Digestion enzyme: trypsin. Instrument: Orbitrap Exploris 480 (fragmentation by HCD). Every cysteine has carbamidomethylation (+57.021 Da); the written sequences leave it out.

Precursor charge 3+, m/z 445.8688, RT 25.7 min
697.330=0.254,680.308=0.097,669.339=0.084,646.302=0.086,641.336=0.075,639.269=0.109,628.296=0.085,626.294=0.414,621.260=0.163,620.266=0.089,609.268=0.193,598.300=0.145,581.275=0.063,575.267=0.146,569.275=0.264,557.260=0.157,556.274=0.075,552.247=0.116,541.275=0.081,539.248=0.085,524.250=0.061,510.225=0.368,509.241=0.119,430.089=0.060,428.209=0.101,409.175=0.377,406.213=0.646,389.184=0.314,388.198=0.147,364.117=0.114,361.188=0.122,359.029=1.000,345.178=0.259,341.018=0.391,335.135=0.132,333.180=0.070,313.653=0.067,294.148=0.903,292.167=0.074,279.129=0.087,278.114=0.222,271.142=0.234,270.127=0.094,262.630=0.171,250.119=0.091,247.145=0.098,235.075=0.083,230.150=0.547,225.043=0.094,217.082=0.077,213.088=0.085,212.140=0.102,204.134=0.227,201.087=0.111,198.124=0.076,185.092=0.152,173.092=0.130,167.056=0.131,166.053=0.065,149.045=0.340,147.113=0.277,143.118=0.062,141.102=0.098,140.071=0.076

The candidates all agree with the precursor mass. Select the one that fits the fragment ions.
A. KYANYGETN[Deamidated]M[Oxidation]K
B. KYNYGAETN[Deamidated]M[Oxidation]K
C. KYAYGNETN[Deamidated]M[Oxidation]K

Answer: B

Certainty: confident, 99%
Peak annotations:
294.148 → y2
406.213 → b3
230.150 → y2-CH4SO
626.294 → b5
409.175 → y3
510.225 → y4
389.184 → b3-NH3
147.113 → y1
569.275 → b4
345.178 → y3-CH4SO
697.330 → b6
278.114 → int(YN)
609.268 → b5-NH3
621.260 → y5-H2O
388.198 → b3-H2O
575.267 → y5-CH4SO
598.300 → a5
335.135 → int(NYG)
173.092 → int(AE-CO)
552.247 → b4-NH3
364.117 → int(TN[Deamidated]M[Oxidation])
201.087 → int(AE)
639.269 → y5
680.308 → b6-NH3
250.119 → int(YN-CO)
669.339 → a6
541.275 → a4
217.082 → int(TN[Deamidated])
292.167 → b2
313.653 → b5^2